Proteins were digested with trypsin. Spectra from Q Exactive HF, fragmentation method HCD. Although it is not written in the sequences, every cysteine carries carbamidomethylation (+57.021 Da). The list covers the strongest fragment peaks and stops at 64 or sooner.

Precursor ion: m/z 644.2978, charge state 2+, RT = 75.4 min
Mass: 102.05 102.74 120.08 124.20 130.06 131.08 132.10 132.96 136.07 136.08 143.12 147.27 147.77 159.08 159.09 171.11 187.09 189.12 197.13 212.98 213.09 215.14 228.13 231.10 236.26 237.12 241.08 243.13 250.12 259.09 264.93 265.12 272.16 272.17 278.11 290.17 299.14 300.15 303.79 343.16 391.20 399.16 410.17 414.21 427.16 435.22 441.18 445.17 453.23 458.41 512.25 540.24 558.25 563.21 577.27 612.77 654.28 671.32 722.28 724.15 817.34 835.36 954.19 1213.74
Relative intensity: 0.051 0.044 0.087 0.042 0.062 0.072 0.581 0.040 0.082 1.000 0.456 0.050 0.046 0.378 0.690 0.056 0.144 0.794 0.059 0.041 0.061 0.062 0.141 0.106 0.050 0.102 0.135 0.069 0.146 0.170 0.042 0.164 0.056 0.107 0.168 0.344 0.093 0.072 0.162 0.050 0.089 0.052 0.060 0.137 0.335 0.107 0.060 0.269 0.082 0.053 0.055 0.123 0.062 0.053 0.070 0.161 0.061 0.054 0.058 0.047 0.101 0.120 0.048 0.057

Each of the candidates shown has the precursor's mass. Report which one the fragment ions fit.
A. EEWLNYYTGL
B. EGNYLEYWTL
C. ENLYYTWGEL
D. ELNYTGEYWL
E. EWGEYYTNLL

Option A. Ion types: b and y; matched: 8 for A, 2 for B, 1 for C, 2 for D and 1 for E.

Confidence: almost certain
Ion assignments: 132.10 -> y1 +L; 189.12 -> y2 +G; 290.17 -> y3 +T; 453.23 -> y4 +Y; 259.09 -> b2 +EE; 445.17 -> b3 +W; 558.25 -> b4 +L; 835.36 -> b6 +NY; 171.11 -> y2-H2O; 272.16 -> y3-H2O; 435.22 -> y4-H2O; 241.08 -> b2-H2O; 427.16 -> b3-H2O; 540.24 -> b4-H2O; 654.28 -> b5-H2O; 817.34 -> b6-H2O; 102.05 -> a1; 231.10 -> a2; 131.08 -> internal TG-CO; 159.08 -> internal TG; 228.13 -> internal LN; 237.12 -> internal YT-CO; 250.12 -> internal NY-CO; 265.12 -> internal YT; 278.11 -> internal NY; 391.20 -> internal LNY; 414.21 -> internal WLN; 441.18 -> internal NYY; 577.27 -> internal WLNY; 136.08 -> Imm-Y; 159.09 -> Imm-W